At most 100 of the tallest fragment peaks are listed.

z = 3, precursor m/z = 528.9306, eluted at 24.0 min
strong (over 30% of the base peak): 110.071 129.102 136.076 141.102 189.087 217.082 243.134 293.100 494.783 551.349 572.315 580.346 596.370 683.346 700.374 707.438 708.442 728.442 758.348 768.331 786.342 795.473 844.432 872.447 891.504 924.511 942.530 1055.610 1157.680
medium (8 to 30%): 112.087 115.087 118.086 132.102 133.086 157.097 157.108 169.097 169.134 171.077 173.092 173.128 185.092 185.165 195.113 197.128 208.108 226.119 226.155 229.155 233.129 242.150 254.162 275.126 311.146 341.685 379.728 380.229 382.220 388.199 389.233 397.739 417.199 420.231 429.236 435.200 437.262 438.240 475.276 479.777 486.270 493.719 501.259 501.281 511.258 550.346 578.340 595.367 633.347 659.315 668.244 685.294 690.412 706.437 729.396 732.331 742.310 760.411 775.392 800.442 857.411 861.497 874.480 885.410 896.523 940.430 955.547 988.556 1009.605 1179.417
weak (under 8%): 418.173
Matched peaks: y6 572.32, immonium Y 136.08, y7 700.37, a6 758.35, b6 786.34, y7-NH3 683.35, b6-H2O 768.33, a7 857.41, y2 173.09, b7 885.41, y7-H2O^2 341.69, y5 501.28, immonium R-NH3 112.09, b3 435.20, b5 685.29, b3-NH3 418.17
Ranking:
1. YDRYSTVQAARTPG, probability 99%
Formula: C68H105N21O23; Theoretical neutral mass: 1583.7692 Da; Precursor mass error: +0.5 ppm; Explained intensity: 19%; Backbone bonds with an ion: 7 of 13; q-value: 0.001; Precursor neutral mass: 1583.770 Da

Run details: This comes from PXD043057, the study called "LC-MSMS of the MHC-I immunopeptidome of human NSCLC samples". The sample was taken from Homo sapiens. Frozen tumor tissue homogenized in CHAPS lysis buffer; MHC I complexes immunoprecipitated with W6/32 antibody beads, acid-eluted, peptides desalted on C18 stage tips; label-free nanoLC-MS/MS (C18, positive mode) on Q Exactive HF or Orbitrap Exploris 480. Experimental condition: material: lung tumor tissue; clinical group: non-small cell lung carcinoma; extract: MHC class I immunoprecipitation (W6/32), eluted peptides. There was no protease digestion in this experiment.